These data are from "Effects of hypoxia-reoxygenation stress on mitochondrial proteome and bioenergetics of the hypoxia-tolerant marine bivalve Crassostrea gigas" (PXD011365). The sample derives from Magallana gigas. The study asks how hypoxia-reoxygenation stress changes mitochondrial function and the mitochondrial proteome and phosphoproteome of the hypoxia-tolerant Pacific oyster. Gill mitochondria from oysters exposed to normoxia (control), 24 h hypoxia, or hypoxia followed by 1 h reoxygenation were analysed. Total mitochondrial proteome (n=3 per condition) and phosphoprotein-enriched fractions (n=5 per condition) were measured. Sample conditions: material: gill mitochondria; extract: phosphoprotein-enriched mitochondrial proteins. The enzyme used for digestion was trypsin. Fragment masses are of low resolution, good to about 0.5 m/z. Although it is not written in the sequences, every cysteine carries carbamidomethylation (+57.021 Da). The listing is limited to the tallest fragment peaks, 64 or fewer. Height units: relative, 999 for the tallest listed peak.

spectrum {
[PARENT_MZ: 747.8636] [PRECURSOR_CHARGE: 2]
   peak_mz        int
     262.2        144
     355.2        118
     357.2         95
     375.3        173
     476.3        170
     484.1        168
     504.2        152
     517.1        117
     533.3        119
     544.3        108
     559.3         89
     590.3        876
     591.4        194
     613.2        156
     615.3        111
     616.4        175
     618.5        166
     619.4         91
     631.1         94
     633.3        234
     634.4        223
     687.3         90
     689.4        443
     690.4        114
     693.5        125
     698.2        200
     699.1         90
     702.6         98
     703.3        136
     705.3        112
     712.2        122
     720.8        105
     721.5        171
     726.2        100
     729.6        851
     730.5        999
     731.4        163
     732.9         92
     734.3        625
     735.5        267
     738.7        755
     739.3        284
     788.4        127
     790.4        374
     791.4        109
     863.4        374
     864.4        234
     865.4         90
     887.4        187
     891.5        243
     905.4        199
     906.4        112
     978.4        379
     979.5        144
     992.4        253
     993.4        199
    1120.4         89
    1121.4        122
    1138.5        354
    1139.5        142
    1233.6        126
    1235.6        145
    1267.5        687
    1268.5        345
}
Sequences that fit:
1. VQECSTTVNTISR: 99%
Modified residues: only the fixed ones
Molecular formula: C59H103N19O24S
Calculated mass: 1493.7144 Da
Error: -1.2 ppm
Intensity explained: 46%
Cleavages seen: 10 of 12
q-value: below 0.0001
Measured neutral mass: 1493.713 Da
Residues the ladder does not order: V1-Q2, S12-R13
Ion assignments: 590.3 y5, 738.7 precursor-H2O++, 1267.5 y11, 689.4 y6, 978.4 y9, 790.4 y7, 1138.5 y10, 1268.5 y11 isotope, 891.5 y8, 905.4 b8, 591.4 y5 isotope, 887.4 b8-H2O, 375.3 y3, 476.3 y4, 262.2 y2, 979.5 y9 isotope, 1139.5 y10 isotope, 1233.6 b11, 517.1 b4, 690.4 y6 isotope, 906.4 b8 isotope, 705.3 b6, 791.4 y7 isotope, 357.2 b3 or y3-H2O, 687.3 b6-H2O, 1120.4 b10